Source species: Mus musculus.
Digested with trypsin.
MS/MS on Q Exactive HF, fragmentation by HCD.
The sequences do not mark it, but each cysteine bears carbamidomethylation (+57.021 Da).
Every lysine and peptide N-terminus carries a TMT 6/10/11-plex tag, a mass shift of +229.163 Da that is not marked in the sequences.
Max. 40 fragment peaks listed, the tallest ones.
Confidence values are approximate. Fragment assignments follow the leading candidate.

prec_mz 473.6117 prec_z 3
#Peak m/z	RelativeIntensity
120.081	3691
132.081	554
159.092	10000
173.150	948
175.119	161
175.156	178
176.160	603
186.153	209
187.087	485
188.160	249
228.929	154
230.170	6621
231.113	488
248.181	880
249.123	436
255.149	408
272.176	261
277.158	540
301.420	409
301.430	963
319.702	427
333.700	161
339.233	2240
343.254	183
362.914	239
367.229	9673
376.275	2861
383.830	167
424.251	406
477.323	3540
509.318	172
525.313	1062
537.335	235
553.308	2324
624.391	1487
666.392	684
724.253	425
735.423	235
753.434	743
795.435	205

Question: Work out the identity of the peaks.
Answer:
* 376.275 = y1
* 477.323 = y2
* 624.391 = y3
* 753.434 = y4
* 367.229 = b1
* 553.308 = b2
* 277.158 = b2 2+
* 666.392 = b3
* 333.700 = b3 2+
* 795.435 = b4
* 735.423 = y4-H2O
* 339.233 = a1
* 525.313 = a2
* 231.113 = int FT-H2O
* 249.123 = int FT
* 120.081 = imm. F
* 159.092 = imm. W
* 230.170 = tag ion

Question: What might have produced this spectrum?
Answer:
#1 HWLEFTK (99%)

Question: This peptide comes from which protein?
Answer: FERM domain-containing protein 5 (Frmd5, Q6P5H6), residues 70 to 76.

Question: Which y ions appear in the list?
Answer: y1, y2, y3 and y4.

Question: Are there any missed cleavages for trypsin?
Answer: No site was missed.

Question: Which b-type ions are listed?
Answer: b1, b2, b3 and b4.